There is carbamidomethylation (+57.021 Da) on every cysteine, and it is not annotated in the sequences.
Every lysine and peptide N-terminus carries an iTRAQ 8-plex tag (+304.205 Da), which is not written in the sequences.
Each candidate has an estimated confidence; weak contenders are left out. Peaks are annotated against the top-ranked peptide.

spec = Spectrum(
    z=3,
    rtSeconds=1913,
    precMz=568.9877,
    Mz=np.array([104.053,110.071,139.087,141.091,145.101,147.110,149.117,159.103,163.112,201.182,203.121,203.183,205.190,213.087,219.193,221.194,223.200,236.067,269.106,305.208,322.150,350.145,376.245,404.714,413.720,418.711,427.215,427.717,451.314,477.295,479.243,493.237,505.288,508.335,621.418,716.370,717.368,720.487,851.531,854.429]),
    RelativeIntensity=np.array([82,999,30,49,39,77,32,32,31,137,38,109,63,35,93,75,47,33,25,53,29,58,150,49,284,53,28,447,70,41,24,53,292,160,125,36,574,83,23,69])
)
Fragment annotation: y1 +K (451.314); y2 +G (508.335); y3 +L (621.418); y4 +V (720.487); y5 +M (851.531); b1 +A (376.245); b2 +E (505.288); b4 +PD (717.368); b5 +H (854.429); b5 2+ (427.717); b6 2+ +M (493.237); b5-H2O 2+ (418.711); a2 (477.295); internal-PD (213.087); internal-HM (269.106); internal-PDH (350.145); imm M (104.053); imm H (110.071); intact tag (305.208)
Candidates: {"AEPDHMVLGK": "99%"}
Mods: only the fixed ones
Calculated monoisotopic mass: 1703.9490 Da
Precursor mass error: -4.5 ppm
Backbone bonds with an ion: 8 of 9
Neutral mass: 1703.941 Da

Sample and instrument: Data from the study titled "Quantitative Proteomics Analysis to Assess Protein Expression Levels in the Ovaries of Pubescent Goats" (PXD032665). The sample material stems from Capra hircus. Conditions of this sample: strain: Anhui white goat; material: ovary; itraq mix: prepubertal and pubertal ovaries. The proteins underwent trypsin digestion. Acquisition instrument: Q Exactive HF.